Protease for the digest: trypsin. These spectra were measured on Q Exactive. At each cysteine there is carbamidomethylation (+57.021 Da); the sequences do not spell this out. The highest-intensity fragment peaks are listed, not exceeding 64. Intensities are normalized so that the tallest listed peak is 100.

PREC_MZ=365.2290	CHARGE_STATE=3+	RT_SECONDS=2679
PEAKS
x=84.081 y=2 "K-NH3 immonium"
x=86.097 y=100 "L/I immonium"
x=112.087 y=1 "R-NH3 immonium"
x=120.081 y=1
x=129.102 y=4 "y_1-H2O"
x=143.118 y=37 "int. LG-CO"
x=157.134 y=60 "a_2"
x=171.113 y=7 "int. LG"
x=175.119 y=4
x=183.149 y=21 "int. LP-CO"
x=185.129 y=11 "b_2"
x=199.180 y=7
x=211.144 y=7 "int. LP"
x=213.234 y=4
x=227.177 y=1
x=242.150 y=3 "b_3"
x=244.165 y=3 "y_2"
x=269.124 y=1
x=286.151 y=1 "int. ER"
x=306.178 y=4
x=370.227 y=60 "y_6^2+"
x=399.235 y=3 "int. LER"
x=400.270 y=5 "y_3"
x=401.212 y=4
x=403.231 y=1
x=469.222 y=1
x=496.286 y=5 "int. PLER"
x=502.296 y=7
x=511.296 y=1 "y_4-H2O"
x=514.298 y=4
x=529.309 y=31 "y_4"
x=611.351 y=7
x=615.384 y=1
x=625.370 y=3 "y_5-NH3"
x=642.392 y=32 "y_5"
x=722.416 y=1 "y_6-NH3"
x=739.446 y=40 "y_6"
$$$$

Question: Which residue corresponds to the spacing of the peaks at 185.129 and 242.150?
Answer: They sit 57.021 apart, and that matches glycine (G) (residue mass 57.021).

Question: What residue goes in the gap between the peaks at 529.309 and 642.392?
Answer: The step is 113.083; leucine or isoleucine (L/I) has residue mass 113.084 and matches it.

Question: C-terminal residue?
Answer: Lysine, i.e. K.

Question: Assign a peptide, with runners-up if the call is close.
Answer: ALGLPLERPK
Certainty: 0.99

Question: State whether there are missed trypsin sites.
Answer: The peptide contains none.

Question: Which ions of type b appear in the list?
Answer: b2 and b3.

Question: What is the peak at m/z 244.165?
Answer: That peak, m/z 244.165, is y_2: the last 2 residues (PK), charge 1+.